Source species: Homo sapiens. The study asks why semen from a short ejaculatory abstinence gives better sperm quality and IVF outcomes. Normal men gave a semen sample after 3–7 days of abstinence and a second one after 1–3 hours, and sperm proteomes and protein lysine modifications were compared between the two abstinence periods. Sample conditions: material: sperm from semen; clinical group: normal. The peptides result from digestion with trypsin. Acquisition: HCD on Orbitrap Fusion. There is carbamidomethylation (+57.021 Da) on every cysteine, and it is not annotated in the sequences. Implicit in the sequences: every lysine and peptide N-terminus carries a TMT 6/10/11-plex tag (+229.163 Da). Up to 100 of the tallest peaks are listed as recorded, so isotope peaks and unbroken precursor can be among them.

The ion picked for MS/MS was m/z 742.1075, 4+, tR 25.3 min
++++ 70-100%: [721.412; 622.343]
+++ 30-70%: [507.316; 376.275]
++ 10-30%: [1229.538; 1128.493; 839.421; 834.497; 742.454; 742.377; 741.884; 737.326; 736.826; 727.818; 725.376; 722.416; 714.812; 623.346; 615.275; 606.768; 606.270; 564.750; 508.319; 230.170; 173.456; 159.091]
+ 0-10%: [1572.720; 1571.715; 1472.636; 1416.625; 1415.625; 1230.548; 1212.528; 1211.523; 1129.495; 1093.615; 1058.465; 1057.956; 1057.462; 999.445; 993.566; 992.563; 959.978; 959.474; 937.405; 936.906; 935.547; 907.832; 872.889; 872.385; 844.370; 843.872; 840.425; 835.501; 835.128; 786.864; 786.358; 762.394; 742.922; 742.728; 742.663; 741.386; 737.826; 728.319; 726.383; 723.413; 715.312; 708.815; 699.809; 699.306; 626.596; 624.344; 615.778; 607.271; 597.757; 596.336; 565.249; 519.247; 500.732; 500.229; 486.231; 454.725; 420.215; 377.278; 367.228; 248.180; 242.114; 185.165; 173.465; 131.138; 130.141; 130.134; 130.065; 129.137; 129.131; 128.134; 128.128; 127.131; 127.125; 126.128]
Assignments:
* 376.28 = y1 +K
* 507.32 = y2 +M
* 622.34 = y3 +D
* 721.41 = y4 +V
* 834.50 = y5 +L
* 935.55 = y6 +T
* 992.56 = y7 +G
* 1093.62 = y8 +T
* 367.23 = b1 +H
* 596.34 = b3 +TQ
* 725.38 = b4 +E
* 839.42 = b5 +N
* 420.22 = b5++
* 999.45 = b6 +C
* 500.23 = b6++
* 1128.49 = b7 +E
* 564.75 = b7++
* 1229.54 = b8 +T
* 615.28 = b8++
* 1415.63 = b9 +W
* 1472.64 = b10 +G
* 736.83 = b10++
* 1571.72 = b11 +V
* 786.36 = b11++
* 843.87 = b12++ +N[+0.9840]
* 872.39 = b13++ +G
* 936.91 = b14++ +E
* 1211.52 = b8-H2O
* 606.27 = b8-H2O++
* 699.31 = b9-H2O++
* 727.82 = b10-H2O++
* 1057.46 = b17-H2O++
* 159.09 = immonium W
* 230.17 = tag ion
* 126.13 = tag reporter
* 127.13 = tag reporter
* 127.13 = tag reporter
* 128.13 = tag reporter
* 128.13 = tag reporter
* 129.13 = tag reporter
* 129.14 = tag reporter
* 130.13 = tag reporter
* 130.14 = tag reporter
* 131.14 = tag reporter
* 377.28 = y1 M+1
* 500.73 = b6++ M+1
* 508.32 = y2 M+1
* 565.25 = b7++ M+1
* 606.77 = b8-H2O++ M+1
* 607.27 = b8-H2O++ M+2
* 615.78 = b8++ M+1
* 623.35 = y3 M+1
* 624.34 = y3 M+2
* 699.81 = b9-H2O++ M+1
* 722.42 = y4 M+1
* 723.41 = y4 M+2
* 726.38 = b4 M+1
* 728.32 = b10-H2O++ M+1
* 737.33 = b10++ M+1
* 737.83 = b10++ M+2
* 786.86 = b11++ M+1
* 835.50 = y5 M+1
* 840.43 = b5 M+1
* 844.37 = b12++ M+1
* 872.89 = b13++ M+1
* 937.41 = b14++ M+1
* 993.57 = y7 M+1
* 1057.96 = b17-H2O++ M+1
* 1058.47 = b17-H2O++ M+2
* 1129.50 = b7 M+1
* 1212.53 = b8-H2O M+1
* 1230.55 = b8 M+1
* 1416.63 = b9 M+1
* 1572.72 = b11 M+1
Proposed peptide: HTQENCETWGVN[+0.9840]GETGTLVDMK
Probability correct: 99%
Precursor error: +0.3 ppm
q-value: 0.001
Protein match: T-complex protein 1 subunit gamma (CCT3, P49368)
Position in protein: 470-491
Observed mass: 2964.401 Da